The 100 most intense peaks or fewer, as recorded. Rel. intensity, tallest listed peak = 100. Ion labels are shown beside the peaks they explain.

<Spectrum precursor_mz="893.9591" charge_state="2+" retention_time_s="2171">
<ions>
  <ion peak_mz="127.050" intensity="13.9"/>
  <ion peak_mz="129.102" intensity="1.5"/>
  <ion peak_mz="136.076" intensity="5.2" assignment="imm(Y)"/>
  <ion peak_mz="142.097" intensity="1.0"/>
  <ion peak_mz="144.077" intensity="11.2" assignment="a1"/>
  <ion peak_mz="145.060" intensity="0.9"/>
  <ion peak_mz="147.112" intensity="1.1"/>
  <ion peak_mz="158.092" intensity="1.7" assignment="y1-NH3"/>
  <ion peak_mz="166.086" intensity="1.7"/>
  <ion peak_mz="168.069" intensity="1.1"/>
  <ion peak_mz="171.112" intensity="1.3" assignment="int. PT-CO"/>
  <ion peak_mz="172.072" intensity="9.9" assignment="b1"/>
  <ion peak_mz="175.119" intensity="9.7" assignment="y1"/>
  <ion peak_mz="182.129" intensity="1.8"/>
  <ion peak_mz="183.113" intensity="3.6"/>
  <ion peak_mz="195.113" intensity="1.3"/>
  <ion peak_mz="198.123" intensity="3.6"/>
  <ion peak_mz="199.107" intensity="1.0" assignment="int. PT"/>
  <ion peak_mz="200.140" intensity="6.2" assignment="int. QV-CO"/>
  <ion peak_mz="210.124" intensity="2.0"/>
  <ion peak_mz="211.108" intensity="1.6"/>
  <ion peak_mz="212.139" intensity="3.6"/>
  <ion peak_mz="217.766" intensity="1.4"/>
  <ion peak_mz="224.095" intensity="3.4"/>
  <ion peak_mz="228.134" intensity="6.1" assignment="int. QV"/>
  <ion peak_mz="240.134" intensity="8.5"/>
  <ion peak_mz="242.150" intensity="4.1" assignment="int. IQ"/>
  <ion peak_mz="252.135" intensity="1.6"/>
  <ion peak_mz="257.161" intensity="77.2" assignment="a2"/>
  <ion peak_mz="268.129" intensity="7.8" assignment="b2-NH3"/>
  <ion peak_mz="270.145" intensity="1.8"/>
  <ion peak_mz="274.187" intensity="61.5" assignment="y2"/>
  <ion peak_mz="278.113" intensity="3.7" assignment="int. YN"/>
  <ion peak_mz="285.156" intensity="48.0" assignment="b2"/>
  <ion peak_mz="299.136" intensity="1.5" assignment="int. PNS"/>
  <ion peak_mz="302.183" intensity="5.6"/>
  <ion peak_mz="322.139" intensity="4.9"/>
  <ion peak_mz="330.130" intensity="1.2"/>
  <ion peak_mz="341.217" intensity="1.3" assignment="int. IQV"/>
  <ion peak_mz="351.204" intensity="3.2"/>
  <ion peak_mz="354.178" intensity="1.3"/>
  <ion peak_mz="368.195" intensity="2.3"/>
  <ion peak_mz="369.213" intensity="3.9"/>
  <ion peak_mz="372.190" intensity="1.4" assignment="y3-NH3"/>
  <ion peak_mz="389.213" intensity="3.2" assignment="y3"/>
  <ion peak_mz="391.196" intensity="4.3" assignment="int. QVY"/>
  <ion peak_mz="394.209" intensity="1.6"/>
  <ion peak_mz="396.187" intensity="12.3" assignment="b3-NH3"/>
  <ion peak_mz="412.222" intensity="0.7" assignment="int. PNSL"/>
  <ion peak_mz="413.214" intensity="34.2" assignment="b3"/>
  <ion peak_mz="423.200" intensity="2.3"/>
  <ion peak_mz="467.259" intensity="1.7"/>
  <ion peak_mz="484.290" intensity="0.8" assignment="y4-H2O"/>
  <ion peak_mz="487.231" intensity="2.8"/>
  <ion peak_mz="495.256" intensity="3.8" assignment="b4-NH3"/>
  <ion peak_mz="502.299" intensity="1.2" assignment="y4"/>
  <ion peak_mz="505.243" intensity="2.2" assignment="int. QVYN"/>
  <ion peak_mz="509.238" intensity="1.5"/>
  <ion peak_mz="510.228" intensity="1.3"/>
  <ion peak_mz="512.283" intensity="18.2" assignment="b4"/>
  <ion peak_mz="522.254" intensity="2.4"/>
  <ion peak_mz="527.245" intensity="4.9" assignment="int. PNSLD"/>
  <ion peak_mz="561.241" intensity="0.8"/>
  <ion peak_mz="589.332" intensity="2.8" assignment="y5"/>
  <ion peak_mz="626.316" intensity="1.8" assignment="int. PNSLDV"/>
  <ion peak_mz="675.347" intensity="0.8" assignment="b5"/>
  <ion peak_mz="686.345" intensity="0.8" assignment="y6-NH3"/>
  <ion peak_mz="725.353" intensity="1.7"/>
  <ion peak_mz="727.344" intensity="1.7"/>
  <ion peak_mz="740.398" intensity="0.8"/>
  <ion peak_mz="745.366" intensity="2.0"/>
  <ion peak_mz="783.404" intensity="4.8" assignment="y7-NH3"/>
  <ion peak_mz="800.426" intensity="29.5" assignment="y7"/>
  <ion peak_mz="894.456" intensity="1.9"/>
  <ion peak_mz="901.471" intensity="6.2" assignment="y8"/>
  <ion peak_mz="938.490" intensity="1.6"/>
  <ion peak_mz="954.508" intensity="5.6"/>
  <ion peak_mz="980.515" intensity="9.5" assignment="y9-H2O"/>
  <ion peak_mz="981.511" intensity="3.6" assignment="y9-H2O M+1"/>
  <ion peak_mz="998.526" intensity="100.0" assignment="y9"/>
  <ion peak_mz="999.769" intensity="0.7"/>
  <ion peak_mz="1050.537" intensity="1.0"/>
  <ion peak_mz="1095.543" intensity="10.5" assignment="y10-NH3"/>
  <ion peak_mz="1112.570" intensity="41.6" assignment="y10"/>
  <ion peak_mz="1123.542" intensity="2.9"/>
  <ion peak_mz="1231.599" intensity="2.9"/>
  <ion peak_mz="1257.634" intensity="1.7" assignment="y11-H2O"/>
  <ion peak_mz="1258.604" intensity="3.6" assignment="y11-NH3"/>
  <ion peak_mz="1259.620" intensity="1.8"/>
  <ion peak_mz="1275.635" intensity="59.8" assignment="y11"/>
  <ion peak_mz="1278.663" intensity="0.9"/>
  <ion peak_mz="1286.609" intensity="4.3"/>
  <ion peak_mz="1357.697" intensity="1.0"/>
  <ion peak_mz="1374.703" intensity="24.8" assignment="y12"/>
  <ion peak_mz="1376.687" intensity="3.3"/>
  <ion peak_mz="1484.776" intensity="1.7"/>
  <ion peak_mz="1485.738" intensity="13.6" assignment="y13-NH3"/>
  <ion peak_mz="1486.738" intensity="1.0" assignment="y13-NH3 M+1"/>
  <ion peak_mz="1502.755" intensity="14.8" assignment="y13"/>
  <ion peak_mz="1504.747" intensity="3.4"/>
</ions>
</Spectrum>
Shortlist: {"[Carbamidomethyl]-NIQVYNPTPNSLDVR": "probable"}
Modified residues: carbamidomethylation on the N-terminus | Monoisotopic mass: 1785.9010 Da | Mass error: +1.5 ppm | Share of listed intensity explained: 84% | Bond coverage: 13 of 14 | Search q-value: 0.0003 | From protein: Collagen alpha-1(XII) chain (Col12a1, Q60847) | Location: 1941-1955 | Protein's organism: Mus musculus | Stretches of unproven order: P9-N10

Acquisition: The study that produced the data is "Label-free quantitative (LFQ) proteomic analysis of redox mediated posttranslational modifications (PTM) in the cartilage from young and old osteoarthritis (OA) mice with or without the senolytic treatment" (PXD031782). The sample was taken from Mus musculus. Sample conditions: strain: C57BL/6; material: knee joint cartilage; health: osteoarthritis (anterior cruciate ligament transection). Enzyme used for proteolysis: trypsin. Instrument: Q Exactive HF.